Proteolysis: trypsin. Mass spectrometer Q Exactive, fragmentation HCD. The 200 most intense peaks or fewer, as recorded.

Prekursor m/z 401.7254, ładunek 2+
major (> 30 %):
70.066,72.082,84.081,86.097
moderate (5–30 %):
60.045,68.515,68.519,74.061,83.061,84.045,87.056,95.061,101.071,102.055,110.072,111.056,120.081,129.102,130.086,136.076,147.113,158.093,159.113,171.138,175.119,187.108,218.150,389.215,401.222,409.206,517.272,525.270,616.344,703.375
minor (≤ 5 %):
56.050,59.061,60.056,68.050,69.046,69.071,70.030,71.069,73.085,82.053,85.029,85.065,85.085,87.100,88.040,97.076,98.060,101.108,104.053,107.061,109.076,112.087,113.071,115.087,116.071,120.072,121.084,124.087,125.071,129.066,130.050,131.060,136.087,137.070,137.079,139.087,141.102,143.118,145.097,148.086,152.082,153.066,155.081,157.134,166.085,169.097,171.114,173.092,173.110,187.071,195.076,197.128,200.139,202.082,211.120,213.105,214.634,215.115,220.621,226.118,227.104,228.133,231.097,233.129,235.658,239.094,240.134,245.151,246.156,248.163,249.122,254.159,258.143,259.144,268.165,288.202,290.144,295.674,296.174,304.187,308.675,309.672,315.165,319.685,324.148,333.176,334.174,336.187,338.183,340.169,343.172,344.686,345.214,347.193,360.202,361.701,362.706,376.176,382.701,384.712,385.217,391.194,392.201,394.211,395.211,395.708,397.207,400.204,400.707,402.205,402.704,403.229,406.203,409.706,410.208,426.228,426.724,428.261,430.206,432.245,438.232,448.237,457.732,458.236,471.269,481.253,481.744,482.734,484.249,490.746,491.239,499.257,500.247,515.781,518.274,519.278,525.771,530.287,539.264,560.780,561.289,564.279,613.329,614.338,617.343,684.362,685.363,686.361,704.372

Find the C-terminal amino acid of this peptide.
R, arginine.

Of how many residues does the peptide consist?
7 residues in total.

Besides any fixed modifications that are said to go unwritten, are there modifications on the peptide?
No, none.

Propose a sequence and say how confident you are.
VSVQVDR
How sure: 0.99

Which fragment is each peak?
175.119 y1
290.144 y2
389.215 y3
517.272 y4
616.344 y5
308.675 y5²⁺
703.375 y6
187.108 b2
158.093 y1-NH3
500.247 y4-NH3
169.097 b2-H2O
268.165 b3-H2O
397.207 b4-NH3
159.113 a2
315.165 int(SVQ)
60.045 imm(S)
72.082 imm(V)
84.045 imm(Q-NH3)
88.040 imm(D)
101.071 imm(Q)
112.087 imm(R-NH3)
73.085 imm(V) 13C
518.274 y4 13C
617.343 y5 13C
704.372 y6 13C

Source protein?
Plexin-A4 (PLXNA4, Q9HCM2, Homo sapiens), residues 1019 to 1025.